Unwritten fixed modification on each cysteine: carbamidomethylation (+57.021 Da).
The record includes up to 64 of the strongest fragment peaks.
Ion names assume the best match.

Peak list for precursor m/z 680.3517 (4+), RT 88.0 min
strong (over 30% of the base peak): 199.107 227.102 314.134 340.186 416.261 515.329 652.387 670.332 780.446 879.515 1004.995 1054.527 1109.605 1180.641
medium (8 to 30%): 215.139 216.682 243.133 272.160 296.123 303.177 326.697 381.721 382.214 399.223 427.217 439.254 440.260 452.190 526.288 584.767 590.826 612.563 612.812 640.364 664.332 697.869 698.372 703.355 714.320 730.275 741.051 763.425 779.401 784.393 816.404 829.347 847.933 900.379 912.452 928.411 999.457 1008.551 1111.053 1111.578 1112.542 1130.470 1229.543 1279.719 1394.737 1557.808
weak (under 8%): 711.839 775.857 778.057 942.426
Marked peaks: 303.177: y2, 416.261: y3, 515.329: y4, 652.387: y5, 326.697: y5(2+), 780.446: y6, 879.515: y7, 440.260: y7(2+), 1008.551: y8, 1109.605: y9, 1180.641: y10, 590.826: y10(2+), 1279.719: y11, 640.364: y11(2+), 1394.737: y12, 697.869: y12(2+), 1557.808: y13, 779.401: y13(2+), 847.933: y14(2+), 912.452: y15(2+), 1004.995: y17(2+), 670.332: y17(3+), 1054.527: y18(2+), 703.355: y18(3+), 741.051: y19(3+), 612.563: y21(4+), 272.160: b3, 763.425: y6-NH3, 382.214: y6-NH3(2+), 199.107: internal-PE-CO, 215.139: internal-EI-CO, 227.102: internal-PE, 243.133: internal-EI, 296.123: internal-SPE-H2O, 314.134: internal-SPE, 340.186: internal-PEI, 399.223: internal-EIVG, 427.217: internal-LSPE, 439.254: internal-PEIV, 452.190: internal-GQEH, 612.812: y21(4+)+i, 698.372: y12(2+)+i
Match: ALSPEIVGQEHYDVATEVQHVLQR
Chance of being right: 0.99
Mods: none
Mass error: +0.1 ppm
Intensity explained: 84%
Taxon: Streptococcus mutans
Neutral mass: 2717.378 Da

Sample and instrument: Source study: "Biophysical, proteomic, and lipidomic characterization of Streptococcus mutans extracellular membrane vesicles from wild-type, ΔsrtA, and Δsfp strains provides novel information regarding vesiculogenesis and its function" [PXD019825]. Species sampled: Streptococcus mutans serotype C. Sample conditions: material: cytoplasmic membrane; medium: Terleckyj defined medium; genotype: sfp deletion. Enzyme: trypsin. Run on Q Exactive HF.